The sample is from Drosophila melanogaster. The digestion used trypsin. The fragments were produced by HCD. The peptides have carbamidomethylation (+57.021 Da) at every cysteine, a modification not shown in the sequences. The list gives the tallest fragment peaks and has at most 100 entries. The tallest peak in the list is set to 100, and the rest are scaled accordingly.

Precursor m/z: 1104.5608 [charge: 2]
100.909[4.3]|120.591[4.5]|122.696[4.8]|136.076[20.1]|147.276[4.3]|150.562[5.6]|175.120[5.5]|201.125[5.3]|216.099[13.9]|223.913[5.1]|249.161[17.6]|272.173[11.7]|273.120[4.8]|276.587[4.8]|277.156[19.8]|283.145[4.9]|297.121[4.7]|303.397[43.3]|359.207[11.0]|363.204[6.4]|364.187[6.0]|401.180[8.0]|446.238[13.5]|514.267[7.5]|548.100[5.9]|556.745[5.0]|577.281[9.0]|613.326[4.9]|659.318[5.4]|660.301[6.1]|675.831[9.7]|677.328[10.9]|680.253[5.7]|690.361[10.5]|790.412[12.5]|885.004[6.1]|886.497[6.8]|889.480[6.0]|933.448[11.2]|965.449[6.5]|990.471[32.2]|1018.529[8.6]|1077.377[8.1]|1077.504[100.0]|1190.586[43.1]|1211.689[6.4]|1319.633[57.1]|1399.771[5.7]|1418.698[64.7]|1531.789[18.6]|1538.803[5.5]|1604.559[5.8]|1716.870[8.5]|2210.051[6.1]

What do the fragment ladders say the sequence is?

The precursor at m/z 1104.5608, charge 2+, has a neutral mass of 2207.107 Da.

y ladder, starting at 19.018 for water plus a proton, read from the C-terminus:
y1 175.120: +156.102 = R
y2 272.173: +97.053 = P
y3 359.207: +87.034 = S
y4 446.238: +87.031 = S
y5 577.281: +131.043 = M
y6 690.361: +113.080 = L/I
y(n) 933.448: +243.087 = a gap that fits D + Q, or E + N, or G + W (order open)
y(n) 990.471: +57.023 = G
y(n) 1077.504: +87.033 = S
y(n) 1190.586: +113.082 = L/I
y(n) 1319.633: +129.047 = E
y(n) 1418.698: +99.065 = V
y(n) 1531.789: +113.091 = L/I
y(n) 1716.870: +185.081 = a gap that fits A + N, or G + Q (order open)
Remaining mass between the last y ion and MH+: 491.24 = unidentified residues

b series, read from the N-terminus, starting from a proton (1.007):
b2 277.156: +276.149 = a gap that fits L/I + Y (order open)
b3 364.187: +87.031 = S
b(n) 677.328: +313.141 = unidentified residues
b(n) 790.412: +113.084 = L/I
b(n) 889.480: +99.068 = V
b(n) 1018.529: +129.049 = E

Between the cleavages of b 364.187 and y 1716.870, by the precursor mass: 128.06 = Q

That gives [gap 276.149]SQ[gap 185.081]LVELSG[gap 243.087]LMSSPR; these steps do not settle the rest. Mass does not tell L from I, so L stands for either.

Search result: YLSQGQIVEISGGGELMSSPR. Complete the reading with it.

Gap 276.149 -> YL (276.147)
Gap 185.081 -> GQ (185.080)
Gap 243.087 -> GGE (243.086)
Total: 2207.089 Da calculated, 2207.107 Da from the precursor.

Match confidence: almost certain
Ions assigned: 136.08 = imm. Y, 175.12 = y1+, 201.13 = int LS, 216.10 = int SQ, 249.16 = a2+, 272.17 = y2+, 273.12 = int SQG, 277.16 = b2+, 359.21 = y3+, 364.19 = b3+, 401.18 = int SQGQ, 446.24 = y4+, 577.28 = y5+, 659.32 = b6-H2O+, 660.30 = b6-NH3+, 677.33 = b6+, 690.36 = y6+, 790.41 = b7+, 889.48 = b8+, 933.45 = y9+, 990.47 = y10+, 1018.53 = b9+, 1077.50 = y11+, 1190.59 = y12+, 1319.63 = y13+, 1418.70 = y14+, 1531.79 = y15+, 1716.87 = y17+